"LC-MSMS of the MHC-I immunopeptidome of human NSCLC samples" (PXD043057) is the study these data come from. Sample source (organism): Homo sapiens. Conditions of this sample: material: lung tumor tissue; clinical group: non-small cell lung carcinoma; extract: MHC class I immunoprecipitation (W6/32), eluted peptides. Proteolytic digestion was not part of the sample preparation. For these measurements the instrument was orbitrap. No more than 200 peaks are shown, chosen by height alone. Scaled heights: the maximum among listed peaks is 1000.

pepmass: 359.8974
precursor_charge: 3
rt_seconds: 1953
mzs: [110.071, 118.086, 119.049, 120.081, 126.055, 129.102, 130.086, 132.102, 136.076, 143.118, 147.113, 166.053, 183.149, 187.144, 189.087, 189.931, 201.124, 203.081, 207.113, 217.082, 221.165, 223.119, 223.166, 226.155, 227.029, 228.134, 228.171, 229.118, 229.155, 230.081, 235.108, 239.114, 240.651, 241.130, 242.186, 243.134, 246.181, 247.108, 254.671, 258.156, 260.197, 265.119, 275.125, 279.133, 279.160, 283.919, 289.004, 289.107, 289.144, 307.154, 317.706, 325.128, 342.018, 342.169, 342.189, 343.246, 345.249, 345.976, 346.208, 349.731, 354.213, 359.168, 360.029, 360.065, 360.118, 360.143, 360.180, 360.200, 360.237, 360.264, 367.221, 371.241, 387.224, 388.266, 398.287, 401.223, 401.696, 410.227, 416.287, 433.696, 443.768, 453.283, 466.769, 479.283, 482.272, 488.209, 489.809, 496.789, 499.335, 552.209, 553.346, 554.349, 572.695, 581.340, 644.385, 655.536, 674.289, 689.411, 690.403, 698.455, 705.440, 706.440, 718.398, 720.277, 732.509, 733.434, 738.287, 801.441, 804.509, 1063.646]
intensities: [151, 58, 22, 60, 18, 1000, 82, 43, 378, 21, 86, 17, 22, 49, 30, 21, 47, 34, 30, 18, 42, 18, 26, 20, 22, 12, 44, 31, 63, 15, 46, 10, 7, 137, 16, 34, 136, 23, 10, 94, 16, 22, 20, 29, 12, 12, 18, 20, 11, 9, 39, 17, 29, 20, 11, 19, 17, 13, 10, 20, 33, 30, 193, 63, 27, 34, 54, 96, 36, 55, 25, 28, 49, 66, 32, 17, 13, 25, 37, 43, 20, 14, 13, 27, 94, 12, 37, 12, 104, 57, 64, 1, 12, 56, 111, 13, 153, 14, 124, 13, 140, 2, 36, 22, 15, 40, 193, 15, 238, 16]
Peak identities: 118.09 (y1), 246.18 (y2), 345.25 (y3), 416.29 (y4), 258.16 (b2), 371.24 (b3), 499.34 (b4), 733.43 (b6), 367.22 (b6 2+), 228.17 (y2-H2O), 229.16 (y2-NH3), 241.13 (b2-NH3), 354.21 (b3-NH3), 644.39 (b5-H2O), 343.25 (a3), 705.44 (a6), 398.29 (RLK internal), 136.08 (Y immonium), 706.44 (a6 13C)
Leading candidate: TRLKYAVKV
Confidence in the match: confident
Mods: none
Molecular formula: C50H88N14O12
Mass error: -0.2 ppm
Matched intensity: 25%
Bonds covered: 7 of 8
Source protein: B-cell linker protein (BLNK, Q8WV28)
Taxon: Homo sapiens
Neutral mass: 1076.670 Da
Residues the ladder does not order: T1-R2